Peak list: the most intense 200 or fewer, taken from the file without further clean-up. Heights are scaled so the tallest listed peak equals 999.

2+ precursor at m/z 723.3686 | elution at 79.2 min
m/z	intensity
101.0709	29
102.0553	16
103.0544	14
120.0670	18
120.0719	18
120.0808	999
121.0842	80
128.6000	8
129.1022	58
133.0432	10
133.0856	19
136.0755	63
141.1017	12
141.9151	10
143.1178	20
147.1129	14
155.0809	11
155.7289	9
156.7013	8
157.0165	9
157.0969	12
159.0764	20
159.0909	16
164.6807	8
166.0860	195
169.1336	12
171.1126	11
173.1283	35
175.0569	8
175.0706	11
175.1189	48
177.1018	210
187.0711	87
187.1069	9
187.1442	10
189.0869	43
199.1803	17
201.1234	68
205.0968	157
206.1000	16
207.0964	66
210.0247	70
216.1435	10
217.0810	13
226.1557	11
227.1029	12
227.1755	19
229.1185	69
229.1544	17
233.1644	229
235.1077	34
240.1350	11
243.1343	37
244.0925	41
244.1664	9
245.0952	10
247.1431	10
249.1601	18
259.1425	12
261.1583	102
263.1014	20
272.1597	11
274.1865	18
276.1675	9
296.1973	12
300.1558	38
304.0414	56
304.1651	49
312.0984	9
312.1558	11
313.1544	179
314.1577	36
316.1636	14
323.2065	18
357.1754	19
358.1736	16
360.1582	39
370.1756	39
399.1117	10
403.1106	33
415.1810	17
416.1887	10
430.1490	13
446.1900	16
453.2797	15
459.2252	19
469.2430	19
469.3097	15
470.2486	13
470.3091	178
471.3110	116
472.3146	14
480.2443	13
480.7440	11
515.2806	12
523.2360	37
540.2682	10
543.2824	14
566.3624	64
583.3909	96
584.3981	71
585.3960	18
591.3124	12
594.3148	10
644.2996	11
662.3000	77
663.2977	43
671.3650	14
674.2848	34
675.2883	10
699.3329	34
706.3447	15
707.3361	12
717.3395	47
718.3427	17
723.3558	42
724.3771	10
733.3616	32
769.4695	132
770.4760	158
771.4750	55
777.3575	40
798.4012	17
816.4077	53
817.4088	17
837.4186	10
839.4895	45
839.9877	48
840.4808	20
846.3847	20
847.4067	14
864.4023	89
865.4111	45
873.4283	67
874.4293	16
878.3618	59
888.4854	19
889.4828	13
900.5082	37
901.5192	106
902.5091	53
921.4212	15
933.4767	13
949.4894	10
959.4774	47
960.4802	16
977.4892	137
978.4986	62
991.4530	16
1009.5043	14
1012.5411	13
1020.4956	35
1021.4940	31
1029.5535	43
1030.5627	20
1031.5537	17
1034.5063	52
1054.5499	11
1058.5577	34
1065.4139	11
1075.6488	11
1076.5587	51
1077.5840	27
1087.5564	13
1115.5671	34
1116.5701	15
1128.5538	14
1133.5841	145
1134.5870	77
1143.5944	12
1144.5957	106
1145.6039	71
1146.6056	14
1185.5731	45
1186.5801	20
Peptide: FISDKDASIVGFF
Estimated confidence: 99%
Calculated monoisotopic mass: 1444.7238 Da | Backbone bonds with an ion: 8 of 12 | Species: Homo sapiens | Specificity: one end was not made by the enzyme
Fragment matches: 166.0860 [y1] | 313.1544 [y2] | 370.1756 [y3] | 469.2430 [y4] | 1185.5731 [y11] | 261.1583 [b2] | 591.3124 [b5] | 706.3447 [b6] | 864.4023 [b8] | 977.4892 [b9] | 1076.5587 [b10] | 1133.5841 [b11] | 837.4186 [y8-18] | 959.4774 [b9-18] | 480.2443 [b9-18^2] | 1058.5577 [b10-18] | 1115.5671 [b11-18] | 233.1644 [a2] | 949.4894 [a9] | 129.1022 [int(VG-28)] | 157.0969 [int(VG)] | 159.0764 [int(AS)] | 173.1283 [int(IS-28)] | 177.1018 [int(GF-28)] | 187.0711 [int(DA)] | 201.1234 [int(IS)] | 205.0968 [int(GF)] | 272.1597 [int(ASI)] | 304.1651 [int(VGF)] | 446.1900 [int(SDKD)] | 120.0808 [Imm-F] | 121.0842 [Imm-F iso1] | 206.1000 [int(GF) iso1] | 314.1577 [y2 iso1] | 480.7440 [b9-18^2 iso1] | 865.4111 [b8 iso1] | 960.4802 [b9-18 iso1] | 978.4986 [b9 iso1] | 1116.5701 [b11-18 iso1] | 1134.5870 [b11 iso1] | 1186.5801 [y11 iso1]

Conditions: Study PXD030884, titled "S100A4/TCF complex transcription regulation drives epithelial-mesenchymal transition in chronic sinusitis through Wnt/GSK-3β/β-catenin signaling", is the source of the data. Sample origin: Homo sapiens. Recorded for this sample: material: nasal mucosa tissue; clinical group: chronic rhinosinusitis. Proteins were cut into peptides with trypsin. Instrument used: Q Exactive HF. Fragmentation used: HCD.